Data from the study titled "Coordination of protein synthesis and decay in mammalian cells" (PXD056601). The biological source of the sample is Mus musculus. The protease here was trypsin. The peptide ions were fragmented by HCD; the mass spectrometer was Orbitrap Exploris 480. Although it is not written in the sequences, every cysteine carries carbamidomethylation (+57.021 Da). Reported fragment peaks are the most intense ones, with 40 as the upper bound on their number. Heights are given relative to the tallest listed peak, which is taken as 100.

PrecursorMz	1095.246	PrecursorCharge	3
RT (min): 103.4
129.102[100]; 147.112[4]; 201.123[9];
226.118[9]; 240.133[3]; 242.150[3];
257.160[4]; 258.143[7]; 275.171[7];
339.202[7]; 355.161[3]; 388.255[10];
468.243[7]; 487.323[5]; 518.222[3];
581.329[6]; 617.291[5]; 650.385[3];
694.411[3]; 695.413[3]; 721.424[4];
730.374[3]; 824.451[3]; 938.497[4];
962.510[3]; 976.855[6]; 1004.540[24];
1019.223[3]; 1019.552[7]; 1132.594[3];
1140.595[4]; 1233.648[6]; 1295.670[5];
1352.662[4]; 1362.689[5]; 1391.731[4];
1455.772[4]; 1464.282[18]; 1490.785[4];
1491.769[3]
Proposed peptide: DIKPQLELIEDEEKLKETQPGEAYVIQK
Certainty: 0.99
Chemical formula: C146H239N35O50; Share of listed intensity explained: 79%; Protein: Microtubule-associated protein 1B (Map1b, P14873); Taxon: Mus musculus; Observed mass: 3282.716 Da; Residues whose order the peaks leave open: D1-L6, L8-L15, P20-E22
Assigned peaks:
129.102[100] <y1-18>; 147.112[4] <y1>; 201.123[9] <a2>;
226.118[9] <internal-PQ>; 240.133[3] <?>; 242.150[3] <internal-QL>;
257.160[4] <y2-18>; 258.143[7] <y2-17>; 275.171[7] <y2>;
339.202[7] <b3-18>; 355.161[3] <internal-PGEA>; 388.255[10] <y3>;
468.243[7] <internal-PQLE>; 487.323[5] <y4>; 518.222[3] <internal-PGEAY>;
581.329[6] <b10-18(2+)>; 617.291[5] <internal-PGEAYV>; 650.385[3] <y5>;
694.411[3] <internal-PQLELI>; 695.413[3] <b6>; 721.424[4] <y6>;
730.374[3] <?>; 824.451[3] <b7>; 938.497[4] <?>;
962.510[3] <?>; 976.855[6] <?>; 1004.540[24] <y9>;
1019.223[3] <?>; 1019.552[7] <?>; 1132.594[3] <y10>;
1140.595[4] <b19(2+)>; 1233.648[6] <y11>; 1295.670[5] <?>;
1352.662[4] <?>; 1362.689[5] <y12>; 1391.731[4] <?>;
1455.772[4] <?>; 1464.282[18] <?>; 1490.785[4] <y13>;
1491.769[3] <?>